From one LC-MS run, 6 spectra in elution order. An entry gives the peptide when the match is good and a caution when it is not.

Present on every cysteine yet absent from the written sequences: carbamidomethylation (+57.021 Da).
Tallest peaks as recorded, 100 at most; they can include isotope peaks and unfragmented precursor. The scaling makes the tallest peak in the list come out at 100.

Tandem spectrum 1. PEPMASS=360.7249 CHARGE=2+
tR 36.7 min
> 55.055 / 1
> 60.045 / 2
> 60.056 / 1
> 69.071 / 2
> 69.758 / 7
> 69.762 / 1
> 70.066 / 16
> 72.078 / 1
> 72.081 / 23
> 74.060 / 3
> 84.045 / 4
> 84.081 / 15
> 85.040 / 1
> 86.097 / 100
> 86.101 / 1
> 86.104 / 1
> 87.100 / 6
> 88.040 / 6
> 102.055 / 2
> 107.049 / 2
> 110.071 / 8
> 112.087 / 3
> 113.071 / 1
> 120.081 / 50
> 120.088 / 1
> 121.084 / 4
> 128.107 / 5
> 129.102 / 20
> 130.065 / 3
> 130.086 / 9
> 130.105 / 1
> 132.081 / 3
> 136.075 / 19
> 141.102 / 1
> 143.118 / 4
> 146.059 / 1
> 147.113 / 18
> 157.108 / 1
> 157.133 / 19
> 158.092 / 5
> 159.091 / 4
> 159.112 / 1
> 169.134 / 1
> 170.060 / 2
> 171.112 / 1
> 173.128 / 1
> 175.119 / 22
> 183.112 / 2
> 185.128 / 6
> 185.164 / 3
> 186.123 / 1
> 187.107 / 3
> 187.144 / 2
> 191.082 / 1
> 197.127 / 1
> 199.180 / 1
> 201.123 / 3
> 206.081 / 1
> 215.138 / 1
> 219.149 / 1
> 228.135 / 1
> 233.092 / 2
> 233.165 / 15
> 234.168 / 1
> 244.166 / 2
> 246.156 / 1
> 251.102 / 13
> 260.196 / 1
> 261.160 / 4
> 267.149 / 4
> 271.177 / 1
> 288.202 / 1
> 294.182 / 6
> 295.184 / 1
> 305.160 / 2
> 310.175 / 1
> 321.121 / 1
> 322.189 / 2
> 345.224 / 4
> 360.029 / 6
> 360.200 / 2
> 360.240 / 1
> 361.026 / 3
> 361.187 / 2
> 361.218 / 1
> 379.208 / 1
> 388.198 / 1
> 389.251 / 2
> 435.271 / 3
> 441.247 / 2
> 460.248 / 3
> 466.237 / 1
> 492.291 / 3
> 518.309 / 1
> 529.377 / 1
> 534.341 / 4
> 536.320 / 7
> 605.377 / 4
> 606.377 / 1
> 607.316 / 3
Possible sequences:
- KAVAFGK [likely, 75%]
Neutral mass: 719.435 Da
Annotated peaks: 72.081 immonium V, 84.081 immonium K-NH3, 120.081 immonium F, 121.084 immonium F iso1, 129.102 y1-H2O, 130.086 y1-NH3, 130.105 y1-H2O iso1, 147.113 y1, 183.112 b2-NH3, 186.123 y2-H2O, 187.107 y2-NH3, 261.160 y5^2

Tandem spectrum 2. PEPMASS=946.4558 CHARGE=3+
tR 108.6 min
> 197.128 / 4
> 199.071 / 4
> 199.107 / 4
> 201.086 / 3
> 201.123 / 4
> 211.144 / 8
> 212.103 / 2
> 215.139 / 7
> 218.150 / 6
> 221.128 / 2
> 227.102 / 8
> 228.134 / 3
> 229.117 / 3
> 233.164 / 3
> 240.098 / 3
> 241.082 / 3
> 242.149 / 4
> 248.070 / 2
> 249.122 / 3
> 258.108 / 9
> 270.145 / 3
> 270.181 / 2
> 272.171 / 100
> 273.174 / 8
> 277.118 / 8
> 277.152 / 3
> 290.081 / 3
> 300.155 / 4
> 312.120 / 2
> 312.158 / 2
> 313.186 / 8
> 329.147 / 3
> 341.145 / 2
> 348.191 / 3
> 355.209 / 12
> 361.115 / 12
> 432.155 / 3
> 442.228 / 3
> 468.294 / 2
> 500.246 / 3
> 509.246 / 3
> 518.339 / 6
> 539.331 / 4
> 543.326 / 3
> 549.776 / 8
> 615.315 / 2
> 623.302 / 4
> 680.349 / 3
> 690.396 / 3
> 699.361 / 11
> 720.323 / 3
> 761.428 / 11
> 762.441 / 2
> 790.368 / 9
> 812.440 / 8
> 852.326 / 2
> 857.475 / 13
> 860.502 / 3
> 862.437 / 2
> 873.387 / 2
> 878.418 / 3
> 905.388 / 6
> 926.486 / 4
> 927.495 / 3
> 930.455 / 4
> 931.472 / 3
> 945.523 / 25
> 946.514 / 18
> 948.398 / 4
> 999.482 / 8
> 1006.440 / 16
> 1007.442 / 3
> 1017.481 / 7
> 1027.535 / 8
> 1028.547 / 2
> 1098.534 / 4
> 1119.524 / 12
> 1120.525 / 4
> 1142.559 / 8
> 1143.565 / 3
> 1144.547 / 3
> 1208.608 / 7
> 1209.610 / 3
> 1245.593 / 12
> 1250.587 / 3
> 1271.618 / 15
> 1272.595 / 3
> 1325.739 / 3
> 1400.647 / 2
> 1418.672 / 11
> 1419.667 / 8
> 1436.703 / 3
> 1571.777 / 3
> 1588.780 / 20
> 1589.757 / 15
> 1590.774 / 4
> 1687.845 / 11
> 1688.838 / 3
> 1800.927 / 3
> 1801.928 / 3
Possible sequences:
- TPVVQEFESVELSCIITDSQTSDPR [very likely, 90%]
Source protein: Junctional adhesion molecule C (JAM3, Q9BX67)
Species: Homo sapiens
Neutral mass: 2836.346 Da
Order not fixed by the main ion series: T1-P2, V3-E8, V10-E11, L12-I15, S19-D23, P24-R25
Annotated peaks: 199.107 b2, 270.181 a3, 272.171 y2, 273.174 y2 iso1, 790.368 y7, 905.388 y8, 930.455 b8, 999.482 b9-H2O, 1006.440 y9, 1007.442 y9 iso1, 1017.481 b9, 1098.534 b10-H2O, 1119.524 y10, 1120.525 y10 iso1, 1245.593 b11

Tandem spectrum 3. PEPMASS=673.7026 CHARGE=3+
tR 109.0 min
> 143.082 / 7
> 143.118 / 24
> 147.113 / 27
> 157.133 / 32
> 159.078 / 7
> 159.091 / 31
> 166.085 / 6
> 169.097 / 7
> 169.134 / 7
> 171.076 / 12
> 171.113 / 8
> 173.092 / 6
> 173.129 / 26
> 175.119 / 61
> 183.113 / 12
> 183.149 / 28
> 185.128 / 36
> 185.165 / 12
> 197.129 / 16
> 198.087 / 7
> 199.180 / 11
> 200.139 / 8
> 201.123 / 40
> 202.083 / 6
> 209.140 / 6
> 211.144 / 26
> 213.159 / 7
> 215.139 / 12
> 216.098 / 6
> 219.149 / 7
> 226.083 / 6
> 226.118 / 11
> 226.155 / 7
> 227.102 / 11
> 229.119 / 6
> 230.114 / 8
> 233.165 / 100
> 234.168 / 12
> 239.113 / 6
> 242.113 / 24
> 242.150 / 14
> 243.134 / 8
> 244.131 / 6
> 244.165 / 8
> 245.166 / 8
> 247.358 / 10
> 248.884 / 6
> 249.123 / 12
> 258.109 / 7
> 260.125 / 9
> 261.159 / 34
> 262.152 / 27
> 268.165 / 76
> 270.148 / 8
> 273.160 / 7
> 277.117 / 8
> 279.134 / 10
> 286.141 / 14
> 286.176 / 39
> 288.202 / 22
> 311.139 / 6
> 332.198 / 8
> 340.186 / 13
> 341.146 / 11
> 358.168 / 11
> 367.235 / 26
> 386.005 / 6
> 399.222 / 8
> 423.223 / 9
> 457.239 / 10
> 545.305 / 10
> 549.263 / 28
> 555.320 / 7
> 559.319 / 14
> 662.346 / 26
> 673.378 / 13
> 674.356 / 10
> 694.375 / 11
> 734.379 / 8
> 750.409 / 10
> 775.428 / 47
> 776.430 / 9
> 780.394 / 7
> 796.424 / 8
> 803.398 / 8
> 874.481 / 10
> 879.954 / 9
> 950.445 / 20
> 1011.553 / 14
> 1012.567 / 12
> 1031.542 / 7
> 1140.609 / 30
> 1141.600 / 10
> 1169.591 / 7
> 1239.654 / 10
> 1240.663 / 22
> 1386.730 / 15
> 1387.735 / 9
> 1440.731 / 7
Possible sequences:
- IFSTALFVEHVLLGTESR [near certain, 99%]
Source protein: E3 ubiquitin-protein ligase RNF213 (RNF213, Q63HN8)
Species: Homo sapiens
Neutral mass: 2018.086 Da
Order not fixed by the main ion series: I1-F2, S3-A5, G14-E16
Annotated peaks: 175.119 y1, 233.165 a2, 234.168 a2 iso1, 242.113 internal STA-H2O, 260.125 internal STA, 261.159 b2, 262.152 y2, 268.165 internal TAL-H2O, 286.176 internal TAL, 332.198 internal ALF, 549.263 y5, 662.346 y6, 750.409 y13^2, 775.428 y7, 776.430 y7 iso1, 874.481 y8, 1011.553 y9, 1140.609 y10, 1239.654 y11, 1386.730 y12, 1387.735 y12 iso1

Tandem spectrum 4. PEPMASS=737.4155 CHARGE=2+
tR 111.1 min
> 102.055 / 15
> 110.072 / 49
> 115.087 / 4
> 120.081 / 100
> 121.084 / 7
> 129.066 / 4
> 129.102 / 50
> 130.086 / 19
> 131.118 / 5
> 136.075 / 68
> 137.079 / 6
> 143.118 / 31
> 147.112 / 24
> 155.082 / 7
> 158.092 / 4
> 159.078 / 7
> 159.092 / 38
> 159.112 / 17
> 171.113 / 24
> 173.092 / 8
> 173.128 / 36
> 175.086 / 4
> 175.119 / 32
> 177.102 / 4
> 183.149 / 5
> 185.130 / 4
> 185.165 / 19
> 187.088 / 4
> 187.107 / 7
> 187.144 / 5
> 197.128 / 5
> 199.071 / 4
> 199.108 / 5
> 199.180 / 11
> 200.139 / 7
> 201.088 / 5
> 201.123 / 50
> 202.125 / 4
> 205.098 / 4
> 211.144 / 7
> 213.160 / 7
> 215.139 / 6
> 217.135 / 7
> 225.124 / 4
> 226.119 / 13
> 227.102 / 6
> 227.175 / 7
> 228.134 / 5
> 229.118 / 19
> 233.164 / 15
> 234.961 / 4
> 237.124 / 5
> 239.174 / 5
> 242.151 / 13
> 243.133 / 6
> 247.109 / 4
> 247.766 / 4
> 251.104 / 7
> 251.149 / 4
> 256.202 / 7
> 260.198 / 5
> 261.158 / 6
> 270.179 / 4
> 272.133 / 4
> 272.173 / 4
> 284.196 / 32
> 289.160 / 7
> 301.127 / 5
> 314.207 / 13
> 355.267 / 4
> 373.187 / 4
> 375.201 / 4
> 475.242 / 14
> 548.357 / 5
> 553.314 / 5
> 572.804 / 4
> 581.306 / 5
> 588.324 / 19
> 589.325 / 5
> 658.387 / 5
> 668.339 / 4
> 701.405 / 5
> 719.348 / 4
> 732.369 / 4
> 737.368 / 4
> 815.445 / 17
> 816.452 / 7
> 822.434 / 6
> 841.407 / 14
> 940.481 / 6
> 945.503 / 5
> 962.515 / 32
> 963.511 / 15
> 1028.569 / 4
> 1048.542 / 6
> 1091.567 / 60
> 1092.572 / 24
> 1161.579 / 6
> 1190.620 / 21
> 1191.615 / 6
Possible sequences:
- LGLVEFNILWNR [near certain, 99%]
Source protein: Calpain-1 catalytic subunit (CAPN1, P07384)
Species: Homo sapiens
Neutral mass: 1472.816 Da
Order not fixed by the main ion series: L1-G2
Annotated peaks: 102.055 immonium E, 120.081 immonium F, 121.084 immonium F iso1, 143.118 a2, 158.092 y1-NH3, 159.092 immonium W, 171.113 b2, 175.119 y1, 256.202 a3, 270.179 internal GLV, 272.133 y2-NH3, 284.196 b3, 289.160 y2, 375.201 internal FNI, 475.242 y3, 588.324 y4, 589.325 y4 iso1, 701.405 y5, 815.445 y6, 816.452 y6 iso1, 945.503 y7-NH3, 962.515 y7, 963.511 y7 iso1, 1091.567 y8, 1092.572 y8 iso1, 1190.620 y9, 1191.615 y9 iso1

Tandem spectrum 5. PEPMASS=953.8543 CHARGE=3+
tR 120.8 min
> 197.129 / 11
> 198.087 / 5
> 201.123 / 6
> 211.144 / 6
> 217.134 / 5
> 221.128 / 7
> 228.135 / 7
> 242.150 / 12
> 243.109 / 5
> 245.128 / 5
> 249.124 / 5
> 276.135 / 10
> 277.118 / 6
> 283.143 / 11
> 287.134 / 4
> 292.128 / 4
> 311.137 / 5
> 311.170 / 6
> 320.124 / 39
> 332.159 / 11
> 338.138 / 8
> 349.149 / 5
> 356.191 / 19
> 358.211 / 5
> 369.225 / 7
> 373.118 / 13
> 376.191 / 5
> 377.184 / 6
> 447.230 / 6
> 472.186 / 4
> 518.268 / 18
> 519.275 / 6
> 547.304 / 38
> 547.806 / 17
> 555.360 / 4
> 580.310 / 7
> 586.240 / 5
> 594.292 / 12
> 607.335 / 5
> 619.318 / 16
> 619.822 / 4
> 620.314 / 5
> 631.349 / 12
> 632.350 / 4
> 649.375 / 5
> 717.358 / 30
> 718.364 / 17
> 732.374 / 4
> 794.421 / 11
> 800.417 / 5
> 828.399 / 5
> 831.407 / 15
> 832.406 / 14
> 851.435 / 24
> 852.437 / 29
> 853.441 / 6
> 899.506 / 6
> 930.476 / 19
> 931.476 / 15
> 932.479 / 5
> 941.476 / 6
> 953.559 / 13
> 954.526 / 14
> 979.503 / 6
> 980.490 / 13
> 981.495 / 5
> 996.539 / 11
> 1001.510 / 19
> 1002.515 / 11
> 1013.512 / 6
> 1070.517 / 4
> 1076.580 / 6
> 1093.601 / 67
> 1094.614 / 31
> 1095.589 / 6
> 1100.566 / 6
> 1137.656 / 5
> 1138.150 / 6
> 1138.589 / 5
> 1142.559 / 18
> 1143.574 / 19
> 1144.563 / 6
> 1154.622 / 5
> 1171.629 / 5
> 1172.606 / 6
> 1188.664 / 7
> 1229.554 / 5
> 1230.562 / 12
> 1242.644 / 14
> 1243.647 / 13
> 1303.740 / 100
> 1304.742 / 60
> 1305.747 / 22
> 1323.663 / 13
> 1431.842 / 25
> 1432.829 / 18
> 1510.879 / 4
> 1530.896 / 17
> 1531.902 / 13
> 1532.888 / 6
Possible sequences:
- SSYFTFQLQNIVKPLPPVYLTFTR [very likely, 90%]
Source protein: Interleukin-13 receptor subunit alpha-2 (IL13RA2, Q14627)
Species: Homo sapiens
Neutral mass: 2858.541 Da
Order not fixed by the main ion series: S1-Y3, F4-T5, F6-I11, P14-L15, Y19-R24
Annotated peaks: 320.124 b3-H2O, 338.138 b3, 356.191 internal LQN, 377.184 internal TFQ, 547.304 y9^2, 547.806 y9^2 iso1, 586.240 b5, 800.417 y6, 899.506 y7, 979.503 y8-NH3, 996.539 y8, 1076.580 y9-NH3, 1093.601 y9, 1094.614 y9 iso1, 1137.656 y19^2, 1138.150 y19^2 iso1, 1188.664 y10-H2O, 1303.740 y11, 1304.742 y11 iso1, 1305.747 y11 iso2, 1431.842 y12, 1530.896 y13, 1531.902 y13 iso1

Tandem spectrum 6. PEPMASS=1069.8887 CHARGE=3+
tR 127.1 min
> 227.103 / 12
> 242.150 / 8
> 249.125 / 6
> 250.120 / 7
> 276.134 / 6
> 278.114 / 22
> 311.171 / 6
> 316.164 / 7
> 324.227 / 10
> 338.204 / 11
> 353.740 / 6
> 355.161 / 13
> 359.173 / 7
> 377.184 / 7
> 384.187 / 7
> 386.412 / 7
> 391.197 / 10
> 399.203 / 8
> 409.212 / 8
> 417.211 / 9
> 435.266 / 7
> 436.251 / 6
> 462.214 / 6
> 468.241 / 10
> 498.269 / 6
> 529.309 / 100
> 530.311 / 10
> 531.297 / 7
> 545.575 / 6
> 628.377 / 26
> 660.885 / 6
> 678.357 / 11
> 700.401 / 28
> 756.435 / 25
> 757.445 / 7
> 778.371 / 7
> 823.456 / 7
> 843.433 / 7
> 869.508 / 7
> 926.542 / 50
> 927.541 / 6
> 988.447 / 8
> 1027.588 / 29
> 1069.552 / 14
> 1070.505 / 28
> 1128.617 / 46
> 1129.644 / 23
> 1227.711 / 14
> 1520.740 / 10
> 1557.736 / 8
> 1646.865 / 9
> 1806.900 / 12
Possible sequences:
- FTQPLLPAFTVWCGSFQVTTGLQVPSAVR [very likely, 90%]
Source protein: Fibronectin type III and SPRY domain-containing protein 1 (FSD1, Q9BTV5)
Species: Homo sapiens
Neutral mass: 3206.644 Da
Order not fixed by the main ion series: F1-T2, P4-L6, P7-W12, G14-Q17, P25-R29
Annotated peaks: 242.150 internal LQ, 249.125 b2, 276.134 internal FQ, 316.164 internal PAF, 324.227 internal PLL, 359.173 b3-H2O, 377.184 b3, 417.211 internal PAFT, 435.266 y8^2, 529.309 y5, 530.311 y5 iso1, 628.377 y6, 700.401 b6, 756.435 y7, 757.445 y7 iso1, 869.508 y8, 926.542 y9, 927.541 y9 iso1, 1027.588 y10, 1128.617 y11, 1227.711 y12, 1646.865 y16, 1806.900 y17

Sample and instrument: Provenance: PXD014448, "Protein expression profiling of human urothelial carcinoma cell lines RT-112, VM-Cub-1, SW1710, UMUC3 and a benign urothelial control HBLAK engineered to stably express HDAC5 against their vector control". Source species: Homo sapiens. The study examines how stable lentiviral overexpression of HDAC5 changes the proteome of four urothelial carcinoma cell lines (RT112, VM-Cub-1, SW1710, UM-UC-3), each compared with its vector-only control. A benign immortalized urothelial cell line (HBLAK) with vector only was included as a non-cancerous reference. Experimental condition: strain: UM-UC-3; material: cultured cells; genotype: empty vector control; health: urothelial carcinoma; medium: DMEM GlutaMAX with 10% fetal calf serum. Digestion enzyme: trypsin. Acquisition: HCD on Q Exactive.